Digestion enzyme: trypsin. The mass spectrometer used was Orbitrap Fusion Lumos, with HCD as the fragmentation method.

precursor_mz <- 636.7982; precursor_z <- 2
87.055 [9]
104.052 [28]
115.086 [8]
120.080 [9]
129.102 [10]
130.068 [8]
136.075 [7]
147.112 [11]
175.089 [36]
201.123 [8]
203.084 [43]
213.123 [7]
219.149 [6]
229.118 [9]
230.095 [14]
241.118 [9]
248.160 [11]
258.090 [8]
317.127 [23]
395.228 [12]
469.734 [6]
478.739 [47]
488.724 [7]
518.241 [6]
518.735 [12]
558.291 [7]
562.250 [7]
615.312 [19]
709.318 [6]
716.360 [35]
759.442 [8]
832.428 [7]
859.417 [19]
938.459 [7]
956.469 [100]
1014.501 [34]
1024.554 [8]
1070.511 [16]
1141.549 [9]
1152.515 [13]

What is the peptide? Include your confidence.
MANPE[Methyl]TGYFTK, probability 90%

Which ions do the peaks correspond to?
  87.055 Imm-N
  104.052 Imm-M
  120.080 Imm-F
  129.102 y(1)-18
  136.075 Imm-Y
  147.112 y(1)
  175.089 a(2)
  203.084 b(2)
  213.123 int(PE[Methyl]-28)
  241.118 int(PE[Methyl])
  248.160 y(2)
  317.127 b(3)
  395.228 y(3)
  469.734 y(8)-18(2+)
  478.739 y(8)(2+)
  558.291 y(4)
  562.250 int(PE[Methyl]TGY)
  615.312 y(5)
  709.318 int(PE[Methyl]TGYF)
  716.360 y(6)
  859.417 y(7)
  938.459 y(8)-18
  956.469 y(8)
  1070.511 y(9)
  1141.549 y(10)

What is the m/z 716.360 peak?
The signal at m/z 716.360 corresponds to y(6), namely the last 6 residues (TGYFTK), charge 1+.

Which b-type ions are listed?
b2 and b3.

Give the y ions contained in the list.
y1, y2, y3, y4, y5, y6, y7, y8, y9 and y10.

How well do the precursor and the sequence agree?
The calculated m/z comes out at 636.8001, for an error of -3.0 ppm.